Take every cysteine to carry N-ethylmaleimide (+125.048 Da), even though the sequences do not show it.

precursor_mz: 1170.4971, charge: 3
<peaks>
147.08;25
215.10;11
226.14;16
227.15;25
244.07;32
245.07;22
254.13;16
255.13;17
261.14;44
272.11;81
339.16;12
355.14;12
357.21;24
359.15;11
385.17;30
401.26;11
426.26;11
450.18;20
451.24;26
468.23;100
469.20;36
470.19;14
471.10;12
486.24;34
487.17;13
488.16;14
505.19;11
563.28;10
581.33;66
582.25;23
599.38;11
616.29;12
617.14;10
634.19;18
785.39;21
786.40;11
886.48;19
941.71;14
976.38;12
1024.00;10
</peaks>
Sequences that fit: {"[Acetyl]-DNLTLWTSDM[Oxidation]QGDGEEQNKEALQDVEDENQ": "40%", "anything else": "60%"}
Precursor neutral mass: 3508.469 Da
Marked peaks: 147.08 (y1) | 244.07 (a2) | 254.13 (b2-H2O) | 255.13 (b2-NH3) | 261.14 (y2) | 272.11 (b2) | 357.21 (a3) | 385.17 (b3) | 468.23 (b4-H2O) | 469.20 (b4-H2O 13C) | 486.24 (b4) | 488.16 (y4-NH3) | 505.19 (y4) | 581.33 (b5-H2O) | 599.38 (b5) | 616.29 (y5-H2O) | 634.19 (y5) | 785.39 (b6) | 786.40 (b6 13C) | 886.48 (b7) | 976.38 (y8)

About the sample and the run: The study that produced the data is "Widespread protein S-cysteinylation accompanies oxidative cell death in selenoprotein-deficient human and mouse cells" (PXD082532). The study covers Homo sapiens and Mus musculus. The study asks whether disrupting selenocysteine metabolism upstream of GPX4 drives oxidative cell death, measuring protein S-cysteinylation. PSTK-knockout human HT-1080 cells and Txnrd1-knockout mouse Pfa1 cells were treated with or without buthionine sulfoximine to deplete glutathione, in the presence of liproxstatin-1, and cysteinylated, NEM-capped and unmodified cysteines were quantified in the same run. Recorded for this sample: extract: in-gel tryptic digest. Proteolysis was carried out with trypsin. These are HCD spectra acquired on Orbitrap Fusion Lumos. Fragment tolerance: 0.5 m/z.